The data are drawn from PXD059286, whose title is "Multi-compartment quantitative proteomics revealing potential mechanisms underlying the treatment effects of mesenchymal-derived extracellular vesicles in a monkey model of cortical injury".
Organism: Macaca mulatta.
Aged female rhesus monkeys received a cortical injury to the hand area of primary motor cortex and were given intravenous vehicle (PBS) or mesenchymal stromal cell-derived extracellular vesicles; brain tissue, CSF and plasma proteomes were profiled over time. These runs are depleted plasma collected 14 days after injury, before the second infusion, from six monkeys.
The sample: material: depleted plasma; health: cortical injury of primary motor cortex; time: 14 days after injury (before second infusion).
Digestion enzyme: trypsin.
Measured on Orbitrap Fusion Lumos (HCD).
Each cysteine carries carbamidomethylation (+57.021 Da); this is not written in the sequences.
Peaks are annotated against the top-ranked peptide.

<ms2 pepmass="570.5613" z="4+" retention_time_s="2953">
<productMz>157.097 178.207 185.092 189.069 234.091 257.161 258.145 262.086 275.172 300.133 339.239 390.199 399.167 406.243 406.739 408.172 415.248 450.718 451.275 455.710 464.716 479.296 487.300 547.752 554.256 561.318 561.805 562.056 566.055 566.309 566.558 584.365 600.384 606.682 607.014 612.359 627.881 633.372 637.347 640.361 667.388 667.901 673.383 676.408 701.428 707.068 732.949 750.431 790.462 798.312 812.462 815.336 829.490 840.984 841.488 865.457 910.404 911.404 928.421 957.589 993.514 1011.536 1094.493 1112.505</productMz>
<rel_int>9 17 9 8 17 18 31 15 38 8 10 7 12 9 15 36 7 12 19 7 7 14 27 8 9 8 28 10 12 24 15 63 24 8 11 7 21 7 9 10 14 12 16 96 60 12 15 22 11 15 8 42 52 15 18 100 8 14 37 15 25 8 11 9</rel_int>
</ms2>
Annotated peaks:
487.30,y4
600.38,y5 +I
701.43,y6 +T
829.49,y7 +Q
415.25,y7++
957.59,y8 +K
479.30,y8++
584.37,y10++ +PL
627.88,y11++ +S
676.41,y12++ +P
451.28,y12+++
732.95,y13++ +L
790.46,y14++ +D
840.98,y15++ +T
606.68,y16+++ +H
640.36,y17+++ +T
673.38,y18+++ +V
707.07,y19+++ +T
262.09,b2 +CT
300.13,b5++ +VTH
815.34,b7 +TD
408.17,b7++
928.42,b8 +L
464.72,b8++
1112.51,b10 +PS
812.46,y7-NH3
406.24,y7-H2O++
406.74,y7-NH3++
667.90,y12-NH3++
399.17,b7-H2O++
910.40,b8-H2O
455.71,b8-H2O++
1094.49,b10-H2O
547.75,b10-H2O++
234.09,a2
566.06,p-H2O++++
566.31,p-NH3++++
157.10,int(PS-CO)
185.09,int(PS)
257.16,int(KQ)
339.24,int(PLK)
566.56,p-NH3++++ isotope
607.01,y16+++ isotope
841.49,y15++ isotope
Proposed peptide: CTVTHTDLPSPLKQTISRPK
Match confidence: very strong, 99%
Also possible: nothing close
Modified residues: only the fixed ones | Molecular formula: C98H167N29O31S | Monoisotopic mass: 2278.2104 Da | Explained intensity: 69% | Cleavages seen: 15 of 19 | Observed mass: 2278.216 Da
Apparently also in the isolation window: YRVFALDQK, charge 2, m/z 570.31; its peaks: y2 275.17, y3 390.20, b5 637.35, b6 750.43, b7 865.46, b8 993.51